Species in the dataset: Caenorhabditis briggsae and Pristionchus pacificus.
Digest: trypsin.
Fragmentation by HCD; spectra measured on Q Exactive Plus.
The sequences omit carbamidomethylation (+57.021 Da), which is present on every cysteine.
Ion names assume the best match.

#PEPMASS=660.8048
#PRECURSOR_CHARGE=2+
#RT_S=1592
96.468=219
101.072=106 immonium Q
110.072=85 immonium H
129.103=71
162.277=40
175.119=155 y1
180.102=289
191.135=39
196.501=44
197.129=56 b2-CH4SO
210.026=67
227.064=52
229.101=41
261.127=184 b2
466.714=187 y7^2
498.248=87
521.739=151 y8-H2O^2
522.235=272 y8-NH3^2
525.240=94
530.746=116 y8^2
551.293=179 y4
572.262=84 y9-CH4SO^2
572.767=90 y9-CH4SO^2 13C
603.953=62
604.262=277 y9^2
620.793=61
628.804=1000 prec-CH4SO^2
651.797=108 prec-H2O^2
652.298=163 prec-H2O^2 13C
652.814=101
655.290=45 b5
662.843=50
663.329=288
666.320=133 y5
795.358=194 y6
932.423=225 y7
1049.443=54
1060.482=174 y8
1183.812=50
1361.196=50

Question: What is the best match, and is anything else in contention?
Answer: LM[+15.9949]QHEDYNVR
Confidence: 0.99

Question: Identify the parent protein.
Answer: Importin subunit alpha (WBGene00274263, A0A2A6BMB6, Pristionchus pacificus), residues 290 to 299.

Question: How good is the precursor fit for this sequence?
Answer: Error in ppm: +1.7 (calculated m/z 660.8037).

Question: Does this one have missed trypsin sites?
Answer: Zero.

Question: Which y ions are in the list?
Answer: y1, y4, y5, y6, y7, y8 and y9.